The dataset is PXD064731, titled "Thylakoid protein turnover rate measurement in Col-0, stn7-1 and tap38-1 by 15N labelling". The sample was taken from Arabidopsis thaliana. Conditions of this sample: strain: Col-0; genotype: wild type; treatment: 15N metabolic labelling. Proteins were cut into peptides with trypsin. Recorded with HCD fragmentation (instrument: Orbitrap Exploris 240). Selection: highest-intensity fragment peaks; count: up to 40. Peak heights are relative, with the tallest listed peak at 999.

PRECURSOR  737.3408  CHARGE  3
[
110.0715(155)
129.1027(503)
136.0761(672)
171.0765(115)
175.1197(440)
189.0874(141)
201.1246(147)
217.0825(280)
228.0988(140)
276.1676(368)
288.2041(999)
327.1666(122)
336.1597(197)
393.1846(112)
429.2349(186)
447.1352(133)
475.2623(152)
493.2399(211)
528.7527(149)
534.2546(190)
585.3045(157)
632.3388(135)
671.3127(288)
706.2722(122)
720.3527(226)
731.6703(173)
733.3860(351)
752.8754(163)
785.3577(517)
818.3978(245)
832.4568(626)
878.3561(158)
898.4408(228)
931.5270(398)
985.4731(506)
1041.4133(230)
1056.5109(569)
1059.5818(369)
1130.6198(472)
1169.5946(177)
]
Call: TDDDKMATYLASLNHEETR (firm)
Theoretical neutral mass: 2208.9957 Da
Error: +2.2 ppm
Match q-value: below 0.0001
Observed mass: 2209.001 Da
Peak labels: 175.1197: y1 | 276.1676: y2 | 534.2546: y4 | 671.3127: y5 | 336.1597: y5²⁺ | 785.3577: y6 | 393.1846: y6²⁺ | 898.4408: y7 | 985.4731: y8 | 493.2399: y8²⁺ | 1056.5109: y9 | 1169.5946: y10 | 585.3045: y10²⁺ | 752.8754: y13²⁺ | 818.3978: y14²⁺ | 217.0825: b2 | 447.1352: b4 | 706.2722: b6 | 878.3561: b8 | 1041.4133: b9 | 189.0874: a2 | 731.6703: prec-NH3³⁺ | 201.1246: internal SL | 110.0715: Imm-H | 136.0761: Imm-Y
Apparently also in the isolation window: ASSVAQVVTSLQER/2 at m/z 737.90, with 632.3388: y5 | 733.3860: y6 | 832.4568: y7 | 931.5270: y8 | 1059.5818: y9 | 1130.6198: y10